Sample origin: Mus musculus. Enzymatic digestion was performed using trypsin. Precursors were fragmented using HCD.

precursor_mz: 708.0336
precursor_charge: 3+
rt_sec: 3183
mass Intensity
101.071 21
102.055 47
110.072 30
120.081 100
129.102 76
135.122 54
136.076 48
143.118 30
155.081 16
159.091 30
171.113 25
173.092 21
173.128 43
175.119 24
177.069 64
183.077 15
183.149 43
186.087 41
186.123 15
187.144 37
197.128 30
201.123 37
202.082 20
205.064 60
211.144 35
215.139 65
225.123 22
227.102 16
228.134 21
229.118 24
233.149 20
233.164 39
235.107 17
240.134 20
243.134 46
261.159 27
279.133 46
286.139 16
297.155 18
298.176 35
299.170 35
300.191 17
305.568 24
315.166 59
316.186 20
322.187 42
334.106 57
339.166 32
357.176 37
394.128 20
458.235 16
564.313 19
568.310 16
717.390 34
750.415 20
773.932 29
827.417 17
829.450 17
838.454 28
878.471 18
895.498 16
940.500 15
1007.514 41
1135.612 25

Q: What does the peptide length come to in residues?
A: 18 amino acid residues.

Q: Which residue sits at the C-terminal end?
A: Arginine, R.

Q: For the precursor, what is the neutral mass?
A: 2121.079 Da, which is the difference m/z − 1.00728 multiplied by 3.

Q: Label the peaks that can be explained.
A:
| m/z | ion |
|---|---|
| 101.071 | Q immonium |
| 102.055 | E immonium |
| 120.081 | F immonium |
| 175.119 | y1 |
| 177.069 | a2 |
| 205.064 | b2 |
| 297.155 | internal QSV-H2O |
| 299.170 | internal IGQ |
| 300.191 | internal SVL |
| 315.166 | internal QSV |
| 322.187 | y2 |
| 334.106 | b3 |
| 564.313 | y4 |
| 568.310 | y9++ |
| 717.390 | y12++ |
| 750.415 | y6 |
| 773.932 | y13++ |
| 829.450 | y14-H2O++ |
| 838.454 | y14++ |
| 878.471 | y7 |
| 1007.514 | y8 |
| 1135.612 | y9 |

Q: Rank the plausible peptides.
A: TCEIEIGQLKEQSVLEFR (prob. 99%)

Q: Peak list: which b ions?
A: b2 and b3.

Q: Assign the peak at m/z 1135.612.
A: m/z 1135.612 is assigned as y9, that is, the last 9 residues (KEQSVLEFR), charge 1+.

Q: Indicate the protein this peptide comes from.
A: Titin (Ttn, A2ASS6), residues 29306 to 29323.

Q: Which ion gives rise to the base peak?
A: The peak at m/z 120.081 comes from F immonium, that is, the immonium ion of phenylalanine.